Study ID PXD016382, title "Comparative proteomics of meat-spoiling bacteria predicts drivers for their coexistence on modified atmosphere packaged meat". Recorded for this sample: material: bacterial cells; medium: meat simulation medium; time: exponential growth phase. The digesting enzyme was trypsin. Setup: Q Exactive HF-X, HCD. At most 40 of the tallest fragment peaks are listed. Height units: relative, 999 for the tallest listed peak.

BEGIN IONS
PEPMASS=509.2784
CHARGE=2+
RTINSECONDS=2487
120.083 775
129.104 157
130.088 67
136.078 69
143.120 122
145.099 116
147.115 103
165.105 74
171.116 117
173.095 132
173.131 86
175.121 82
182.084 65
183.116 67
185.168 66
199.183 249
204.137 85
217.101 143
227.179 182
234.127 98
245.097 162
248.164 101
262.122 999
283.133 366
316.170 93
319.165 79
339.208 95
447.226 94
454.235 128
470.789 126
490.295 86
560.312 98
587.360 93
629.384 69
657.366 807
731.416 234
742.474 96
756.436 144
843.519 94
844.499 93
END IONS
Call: FNVPLQDGK
Confidence in the match: near certain
Mods: none; Precursor mass error: +12.9 ppm; Matched intensity: 56%; Backbone bonds with an ion: 7 of 8; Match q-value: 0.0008; Protein's organism: Brochothrix thermosphacta; Cleavage: one end was not made by the enzyme
Peak identities: Imm-F at 120.083; y1-H2O at 129.104; y1-NH3 at 130.088; y1 at 147.115; y2 at 204.137; a2 at 234.127; b2-NH3 at 245.097; b2 at 262.122; y3 at 319.165; internal PLQ at 339.208; y4 at 447.226; internal PLQD at 454.235; y5 at 560.312; y6 at 657.366; y7 at 756.436